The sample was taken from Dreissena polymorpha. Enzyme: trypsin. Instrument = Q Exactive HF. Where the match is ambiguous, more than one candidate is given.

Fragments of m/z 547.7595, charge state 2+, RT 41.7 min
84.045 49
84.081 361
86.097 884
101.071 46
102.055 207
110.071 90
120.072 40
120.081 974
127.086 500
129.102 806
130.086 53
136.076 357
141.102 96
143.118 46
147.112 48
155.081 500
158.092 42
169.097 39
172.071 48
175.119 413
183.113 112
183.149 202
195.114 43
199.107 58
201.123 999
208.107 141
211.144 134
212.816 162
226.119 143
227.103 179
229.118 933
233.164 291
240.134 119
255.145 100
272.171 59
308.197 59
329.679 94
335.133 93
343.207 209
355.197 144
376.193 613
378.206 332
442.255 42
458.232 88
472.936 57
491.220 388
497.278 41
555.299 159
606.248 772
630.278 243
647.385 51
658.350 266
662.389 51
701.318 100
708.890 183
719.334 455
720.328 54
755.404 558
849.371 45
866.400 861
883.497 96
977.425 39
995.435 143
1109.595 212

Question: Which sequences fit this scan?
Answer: VEFIDDSNR
Assignment confidence: near certain, 99%
Other possibilities: none

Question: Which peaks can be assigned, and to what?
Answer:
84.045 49 E-H2O immonium
84.081 361 n/a
86.097 884 L/I immonium
101.071 46 n/a
102.055 207 E immonium
110.071 90 n/a
120.072 40 n/a
120.081 974 F immonium
127.086 500 n/a
129.102 806 n/a
130.086 53 n/a
136.076 357 n/a
141.102 96 n/a
143.118 46 n/a
147.112 48 n/a
155.081 500 n/a
158.092 42 y1-NH3+
169.097 39 n/a
172.071 48 n/a
175.119 413 y1+
183.113 112 n/a
183.149 202 n/a
195.114 43 n/a
199.107 58 n/a
201.123 999 a2+
208.107 141 n/a
211.144 134 n/a
212.816 162 n/a
226.119 143 n/a
227.103 179 n/a
229.118 933 b2+
233.164 291 n/a
240.134 119 n/a
255.145 100 n/a
272.171 59 n/a
308.197 59 n/a
329.679 94 n/a
335.133 93 n/a
343.207 209 n/a
355.197 144 n/a
376.193 613 n/a
378.206 332 n/a
442.255 42 n/a
458.232 88 n/a
472.936 57 n/a
491.220 388 y4+
497.278 41 n/a
555.299 159 n/a
606.248 772 y5+
630.278 243 n/a
647.385 51 n/a
658.350 266 n/a
662.389 51 n/a
701.318 100 b6-H2O+
708.890 183 n/a
719.334 455 n/a
720.328 54 n/a
755.404 558 n/a
849.371 45 y7-NH3+
866.400 861 y7+
883.497 96 n/a
977.425 39 y8-H2O+
995.435 143 y8+
1109.595 212 n/a
Probable second peptide in the scan: GPAPPLPEKPPSVAER/3 at m/z 547.97, with b2+ 155.08, b3+ 226.12, y6+ 658.35, y7+ 755.40, y8+ 883.50, y10+ 1109.60